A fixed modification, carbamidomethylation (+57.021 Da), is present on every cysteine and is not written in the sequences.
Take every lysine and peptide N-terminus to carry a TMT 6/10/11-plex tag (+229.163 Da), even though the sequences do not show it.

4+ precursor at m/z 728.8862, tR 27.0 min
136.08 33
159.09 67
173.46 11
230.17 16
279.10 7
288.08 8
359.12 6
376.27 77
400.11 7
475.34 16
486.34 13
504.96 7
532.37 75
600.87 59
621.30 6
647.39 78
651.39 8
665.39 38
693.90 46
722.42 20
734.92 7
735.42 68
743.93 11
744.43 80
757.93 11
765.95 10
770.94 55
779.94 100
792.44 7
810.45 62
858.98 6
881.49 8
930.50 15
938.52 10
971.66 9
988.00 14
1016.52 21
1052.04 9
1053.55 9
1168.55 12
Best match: KLSAIGGDEGTAWDDGAYDGVK, firm
Modified residues: only the fixed ones
Molecular formula: C120[13C]12H205N28[15N]3O42
Error: -0.5 ppm
Explained intensity: 89%
Cleavages seen: 14 of 21
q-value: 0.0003
Precursor neutral mass: 2911.516 Da
Explained peaks: immonium Y (136.08) | immonium W (159.09) | whole tag (230.17) | internal-YD (279.10) | internal-DDG (288.08) | internal-GGDE (359.12) | y1+ (376.27) | y2+ (475.34) | b5++ (486.34) | y3+ (532.37) | b8++ (600.87) | y4+ (647.39) | b9++ (665.39) | b10++ (693.90) | b11-H2O++ (735.42) | b11++ (744.43) | b12-H2O++ (770.94) | b12++ (779.94) | y5-H2O+ (792.44) | y5+ (810.45) | y6+ (881.49) | b14++ (930.50) | b5+ (971.66) | b15++ (988.00) | b16++ (1016.52) | b17++ (1052.04) | y8+ (1053.55)

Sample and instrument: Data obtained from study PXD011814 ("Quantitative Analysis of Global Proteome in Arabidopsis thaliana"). Source organism: Arabidopsis thaliana. The sample: material: seedling. Peptides were generated by digestion with trypsin. Which instrument and fragmentation? Q Exactive and HCD.